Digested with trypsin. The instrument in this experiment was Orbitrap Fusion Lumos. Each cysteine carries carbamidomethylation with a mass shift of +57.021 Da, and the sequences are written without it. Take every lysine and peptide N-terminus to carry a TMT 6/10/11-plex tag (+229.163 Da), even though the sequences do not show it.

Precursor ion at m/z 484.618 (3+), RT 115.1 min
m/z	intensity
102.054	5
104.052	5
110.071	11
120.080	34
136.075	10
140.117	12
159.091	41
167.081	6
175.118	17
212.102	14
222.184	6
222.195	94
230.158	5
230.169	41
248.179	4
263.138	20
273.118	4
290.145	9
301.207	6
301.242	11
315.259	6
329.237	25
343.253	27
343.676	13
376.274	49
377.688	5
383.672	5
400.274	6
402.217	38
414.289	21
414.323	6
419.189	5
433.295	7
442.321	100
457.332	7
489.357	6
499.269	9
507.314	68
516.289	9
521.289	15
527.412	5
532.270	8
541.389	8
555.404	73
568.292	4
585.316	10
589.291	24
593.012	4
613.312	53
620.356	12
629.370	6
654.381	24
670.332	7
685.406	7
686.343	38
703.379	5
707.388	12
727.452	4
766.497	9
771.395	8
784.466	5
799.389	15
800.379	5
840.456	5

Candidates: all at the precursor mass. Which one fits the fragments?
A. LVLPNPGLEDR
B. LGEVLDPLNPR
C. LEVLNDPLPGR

(A)
Matches (b and y ions) = 12 for A, 3 for B and 2 for C.

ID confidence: very high, 99%
Assignments: [(102.054, "immonium E"), (175.118, "y(1)"), (230.169, "intact tag"), (273.118, "y(2)-NH3"), (290.145, "y(2)"), (315.259, "a(1)"), (343.253, "b(1)"), (343.676, "y(6)(2+)"), (414.323, "a(2)"), (419.189, "y(3)"), (442.321, "b(2)"), (527.412, "a(3)"), (532.270, "y(4)"), (555.404, "b(3)"), (589.291, "y(5)"), (686.343, "y(6)"), (766.497, "b(5)"), (800.379, "y(7)")]